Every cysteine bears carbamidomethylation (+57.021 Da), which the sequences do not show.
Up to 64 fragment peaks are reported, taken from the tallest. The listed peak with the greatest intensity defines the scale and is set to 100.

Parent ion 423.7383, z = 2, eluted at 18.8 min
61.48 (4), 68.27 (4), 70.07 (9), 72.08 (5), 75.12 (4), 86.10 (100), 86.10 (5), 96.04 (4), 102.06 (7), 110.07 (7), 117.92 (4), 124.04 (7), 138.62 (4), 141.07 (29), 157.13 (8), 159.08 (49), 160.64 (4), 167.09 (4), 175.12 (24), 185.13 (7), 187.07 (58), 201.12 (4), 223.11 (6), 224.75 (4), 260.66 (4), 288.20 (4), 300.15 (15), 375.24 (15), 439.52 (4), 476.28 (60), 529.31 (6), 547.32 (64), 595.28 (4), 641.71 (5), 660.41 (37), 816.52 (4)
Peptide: GELATSLR
P(correct): 0.99
Mods: none
Formula: C35H63N11O13
Error: +1.6 ppm
Matched intensity: 79%
Bond coverage: 6 of 7
Fragment assignments: immonium L/I = 86.10 | immonium E = 102.06 | LA-CO internal = 157.13 | a2 = 159.08 | y1 = 175.12 | LA internal = 185.13 | b2 = 187.07 | SL internal = 201.12 | y2 = 288.20 | b3 = 300.15 | y3 = 375.24 | y4 = 476.28 | y5-H2O = 529.31 | y5 = 547.32 | y6 = 660.41

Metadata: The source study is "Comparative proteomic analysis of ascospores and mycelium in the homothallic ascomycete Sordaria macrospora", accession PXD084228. Sample from Sordaria macrospora. Mycelium (liquid SWG, 4 days) or ascospores (solid SWG, 9-12 days) ground in liquid nitrogen, lysed; 12% SDS-PAGE lanes cut into 6 slices, in-gel digestion, C18 STAGE tips; nanoLC C18 on Q Exactive HF, data-dependent top-10 HCD. Sample details: genotype: wild type; medium: SWG medium. Proteolysis was carried out with trypsin. Spectra from Q Exactive HF, fragmentation method HCD.